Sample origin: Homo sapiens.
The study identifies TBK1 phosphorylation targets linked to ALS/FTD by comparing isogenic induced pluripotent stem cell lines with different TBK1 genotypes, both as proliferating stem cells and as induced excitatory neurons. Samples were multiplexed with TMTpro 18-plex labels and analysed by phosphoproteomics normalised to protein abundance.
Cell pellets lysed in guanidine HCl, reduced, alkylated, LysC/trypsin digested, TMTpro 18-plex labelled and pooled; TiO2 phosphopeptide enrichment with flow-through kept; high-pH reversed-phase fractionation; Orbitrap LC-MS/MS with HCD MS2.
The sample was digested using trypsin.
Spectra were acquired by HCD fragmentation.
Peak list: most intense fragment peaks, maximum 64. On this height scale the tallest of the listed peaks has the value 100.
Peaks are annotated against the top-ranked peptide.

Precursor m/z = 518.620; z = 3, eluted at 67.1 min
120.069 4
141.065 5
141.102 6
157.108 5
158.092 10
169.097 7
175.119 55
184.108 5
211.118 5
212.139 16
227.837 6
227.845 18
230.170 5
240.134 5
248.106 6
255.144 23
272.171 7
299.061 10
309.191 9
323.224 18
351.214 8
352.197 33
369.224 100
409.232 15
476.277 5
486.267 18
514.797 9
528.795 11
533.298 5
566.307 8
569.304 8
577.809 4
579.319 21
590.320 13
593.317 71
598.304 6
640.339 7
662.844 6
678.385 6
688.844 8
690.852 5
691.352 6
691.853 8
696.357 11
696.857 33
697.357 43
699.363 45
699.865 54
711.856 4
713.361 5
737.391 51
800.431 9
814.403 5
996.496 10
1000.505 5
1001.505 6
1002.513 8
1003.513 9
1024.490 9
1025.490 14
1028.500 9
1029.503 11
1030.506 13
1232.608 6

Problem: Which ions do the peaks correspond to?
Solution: 175.119 y1 +R | 272.171 y2 +P | 369.224 y3 +P | 569.304 y5 +AE | 640.339 y6 +A | 737.391 y7 +P | 476.277 b3 +[+304.2071]-GGG | 533.298 b4 +G | 590.320 b5 +G | 409.232 b7(2+) +AR | 528.795 b10(2+) +PAA | 593.317 b11(2+) +E | 157.108 y1-18 | 158.092 y1-17 | 255.144 y2-17 | 351.214 y3-18 | 352.197 y3-17 | 800.431 b7-17 | 141.102 PA-28 internal | 169.097 PA internal | 240.134 PAA internal

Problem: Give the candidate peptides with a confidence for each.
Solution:
#1 [+304.2071]-GGGGGARPAAEPPR	near certain

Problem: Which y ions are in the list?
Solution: y1, y2, y3, y5, y6 and y7.